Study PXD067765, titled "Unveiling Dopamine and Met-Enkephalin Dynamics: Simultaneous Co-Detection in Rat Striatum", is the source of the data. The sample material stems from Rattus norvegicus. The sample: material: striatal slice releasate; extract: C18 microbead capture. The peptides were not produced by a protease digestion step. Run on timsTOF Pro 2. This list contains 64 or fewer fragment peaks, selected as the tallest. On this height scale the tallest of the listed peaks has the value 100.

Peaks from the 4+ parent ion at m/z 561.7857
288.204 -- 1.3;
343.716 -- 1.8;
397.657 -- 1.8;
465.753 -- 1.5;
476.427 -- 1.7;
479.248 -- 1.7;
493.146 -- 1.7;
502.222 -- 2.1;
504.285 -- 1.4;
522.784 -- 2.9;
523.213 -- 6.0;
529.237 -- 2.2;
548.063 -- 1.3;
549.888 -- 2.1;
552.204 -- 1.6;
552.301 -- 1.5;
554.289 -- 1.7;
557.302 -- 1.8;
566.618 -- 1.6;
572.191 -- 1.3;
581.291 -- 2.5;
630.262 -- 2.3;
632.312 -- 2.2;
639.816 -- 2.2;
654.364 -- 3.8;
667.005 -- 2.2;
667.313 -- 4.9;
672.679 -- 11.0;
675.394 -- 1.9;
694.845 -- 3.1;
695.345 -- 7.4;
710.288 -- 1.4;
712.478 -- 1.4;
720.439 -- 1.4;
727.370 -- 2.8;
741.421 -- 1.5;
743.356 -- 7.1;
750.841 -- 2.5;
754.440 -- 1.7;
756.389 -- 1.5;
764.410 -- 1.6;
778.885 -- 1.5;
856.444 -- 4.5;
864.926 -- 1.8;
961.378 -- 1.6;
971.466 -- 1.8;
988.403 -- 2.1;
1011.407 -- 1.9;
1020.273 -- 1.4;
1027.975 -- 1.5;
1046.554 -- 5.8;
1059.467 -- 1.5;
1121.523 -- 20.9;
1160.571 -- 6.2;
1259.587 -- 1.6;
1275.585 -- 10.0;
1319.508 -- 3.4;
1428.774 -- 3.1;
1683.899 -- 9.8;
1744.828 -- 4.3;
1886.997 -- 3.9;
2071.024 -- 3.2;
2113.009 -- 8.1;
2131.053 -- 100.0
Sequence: IDETRQILDTEDELRELR, probability 0.99
Modifications: none
Explained intensity: 53%
Cleavages seen: 10 of 17
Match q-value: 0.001
Taxon: Rattus norvegicus
Order taken from the database: T4-Q6, T10-E11, D12-E13, L14-E16, L17-R18
Matched peaks:
288.204 -- 1.3 [y2];
343.716 -- 1.8 [y5^2+];
397.657 -- 1.8 [unassigned];
465.753 -- 1.5 [y7^2+];
476.427 -- 1.7 [unassigned];
479.248 -- 1.7 [unassigned];
493.146 -- 1.7 [unassigned];
502.222 -- 2.1 [DETR internal];
504.285 -- 1.4 [unassigned];
522.784 -- 2.9 [unassigned];
523.213 -- 6.0 [unassigned];
529.237 -- 2.2 [unassigned];
548.063 -- 1.3 [unassigned];
549.888 -- 2.1 [unassigned];
552.204 -- 1.6 [unassigned];
552.301 -- 1.5 [unassigned];
554.289 -- 1.7 [unassigned];
557.302 -- 1.8 [precursor-18^4+];
566.618 -- 1.6 [unassigned];
572.191 -- 1.3 [unassigned];
581.291 -- 2.5 [unassigned];
630.262 -- 2.3 [unassigned];
632.312 -- 2.2 [unassigned];
639.816 -- 2.2 [unassigned];
654.364 -- 3.8 [unassigned];
667.005 -- 2.2 [unassigned];
667.313 -- 4.9 [unassigned];
672.679 -- 11.0 [y16^3+];
675.394 -- 1.9 [unassigned];
694.845 -- 3.1 [y11^2+];
695.345 -- 7.4 [unassigned];
710.288 -- 1.4 [unassigned];
712.478 -- 1.4 [unassigned];
720.439 -- 1.4 [unassigned];
727.370 -- 2.8 [unassigned];
741.421 -- 1.5 [unassigned];
743.356 -- 7.1 [b6];
750.841 -- 2.5 [unassigned];
754.440 -- 1.7 [unassigned];
756.389 -- 1.5 [unassigned];
764.410 -- 1.6 [unassigned];
778.885 -- 1.5 [unassigned];
856.444 -- 4.5 [b7];
864.926 -- 1.8 [unassigned];
961.378 -- 1.6 [unassigned];
971.466 -- 1.8 [unassigned];
988.403 -- 2.1 [unassigned];
1011.407 -- 1.9 [unassigned];
1020.273 -- 1.4 [unassigned];
1027.975 -- 1.5 [unassigned];
1046.554 -- 5.8 [unassigned];
1059.467 -- 1.5 [unassigned];
1121.523 -- 20.9 [unassigned];
1160.571 -- 6.2 [y9];
1259.587 -- 1.6 [unassigned];
1275.585 -- 10.0 [y10];
1319.508 -- 3.4 [unassigned];
1428.774 -- 3.1 [unassigned];
1683.899 -- 9.8 [unassigned];
1744.828 -- 4.3 [unassigned];
1886.997 -- 3.9 [y15];
2071.024 -- 3.2 [unassigned];
2113.009 -- 8.1 [y17-18];
2131.053 -- 100.0 [y17]